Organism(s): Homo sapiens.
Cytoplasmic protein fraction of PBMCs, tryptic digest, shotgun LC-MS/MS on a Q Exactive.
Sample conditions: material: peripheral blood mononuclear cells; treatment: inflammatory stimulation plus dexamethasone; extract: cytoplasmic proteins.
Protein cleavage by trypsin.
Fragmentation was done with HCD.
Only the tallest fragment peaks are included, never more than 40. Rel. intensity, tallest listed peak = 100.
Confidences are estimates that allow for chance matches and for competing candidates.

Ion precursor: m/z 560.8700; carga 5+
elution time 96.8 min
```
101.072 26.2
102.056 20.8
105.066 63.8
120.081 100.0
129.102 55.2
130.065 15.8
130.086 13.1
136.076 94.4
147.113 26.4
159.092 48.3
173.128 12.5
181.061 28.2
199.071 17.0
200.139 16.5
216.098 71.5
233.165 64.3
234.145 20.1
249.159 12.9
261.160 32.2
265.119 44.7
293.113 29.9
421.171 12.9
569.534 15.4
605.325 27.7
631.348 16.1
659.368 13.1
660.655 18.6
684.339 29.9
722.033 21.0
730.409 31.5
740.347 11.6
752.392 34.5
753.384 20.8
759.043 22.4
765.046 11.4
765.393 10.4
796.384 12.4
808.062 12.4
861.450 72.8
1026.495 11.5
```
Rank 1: SQYEQLAEQN[Deamidated]RKDAEAWFNEKSK
Confidence: 50%
Competing matches: SQYEQLAEQ[Deamidated]NRKDAEAWFNEKSK (confidence 30%)
Source protein: Keratin, type I cytoskeletal 10 (KRT10, P13645) | Residues: 323-345 | Neutral mass: 2799.314 Da
Annotated peaks under the best match: 120.081 [F immonium], 136.076 [Y immonium], 216.098 [b(2)], 129.102 [y(1)-H2O], 159.092 [W immonium], 265.119 [internal-YE-CO], 752.392 [y(6)], 293.113 [internal-YE], 605.325 [y(5)], 147.113 [y(1)], 101.072 [Q immonium], 102.056 [E immonium], 234.145 [y(2)], 199.071 [b(2)-NH3], 130.086 [y(1)-NH3], 421.171 [internal-QYE], 808.062 [y(20) 3+], 1026.495 [y(17) 2+], 765.046 [y(19) 3+]